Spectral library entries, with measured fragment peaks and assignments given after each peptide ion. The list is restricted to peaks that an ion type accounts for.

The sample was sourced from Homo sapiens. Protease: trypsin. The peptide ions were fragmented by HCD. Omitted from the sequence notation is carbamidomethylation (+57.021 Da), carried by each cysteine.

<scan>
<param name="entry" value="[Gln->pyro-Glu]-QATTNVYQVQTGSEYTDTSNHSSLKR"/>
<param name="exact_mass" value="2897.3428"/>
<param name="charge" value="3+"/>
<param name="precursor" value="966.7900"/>
<m_z>101.071 110.072 136.076 175.120 198.087 200.140 216.098 228.134 284.124 292.129 299.134 303.213 317.145 367.161 385.171 391.197 416.297 481.204 482.194 499.215 503.330 570.288 590.358 598.282 727.417 812.879 841.401 883.404 891.914 928.484 946.934 947.436 955.948 1005.484 1029.541 1060.998 1144.581 1151.043 1245.606 1408.661</m_z>
<abundance>4 5 39 34 5 5 22 6 17 30 10 4 13 44 12 10 5 35 5 22 5 4 22 100 14 4 6 4 15 12 11 20 4 6 33 10 19 4 17 10</abundance>
<ann>"Q immonium" "H immonium" "Y immonium" "y1" "internal-TN-H2O" "y3-NH3++" "internal-TN" "internal-QV" "b3" "internal-YQ" "internal-TTN-H2O" "y2" "internal-TTN" "b4-H2O" "b4" "internal-VYQ" "y3" "b5-H2O" "b5-NH3" "b5" "y4" "a6" "y5" "b6" "y6" "y14++" "y15++" "y16-NH3++" "y16++" "y8" "y17-H2O++" "y17-NH3++" "y17++" "y18++" "y9" "y19-NH3++" "y10" "y20++" "y11" "y12"</ann>
</scan>
Assignment confidence: 99%

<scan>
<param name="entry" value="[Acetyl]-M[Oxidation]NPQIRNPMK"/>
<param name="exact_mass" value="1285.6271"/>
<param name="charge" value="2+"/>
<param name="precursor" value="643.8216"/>
<m_z>101.071 112.088 129.102 130.086 147.113 162.059 190.053 240.099 304.098 340.163 375.207 483.763 492.276 540.788 549.299 611.822 628.335 758.431 912.434 983.548 1097.581</m_z>
<abundance>10 6 100 34 55 6 98 6 13 9 16 10 57 10 23 62 6 11 27 38 17</abundance>
<ann>"Q immonium" "R-NH3 immonium" "y1-H2O" "y1-NH3" "y1" "a1" "b1" "b2-CH4SO" "b2" "internal-NPQ" "y3" "y8-NH3++" "y8++" "y9-NH3++" "y9++" "precursor-CH4SO++" "y5-NH3" "y6" "b7" "y8" "y9"</ann>
</scan>
Assignment confidence: 99%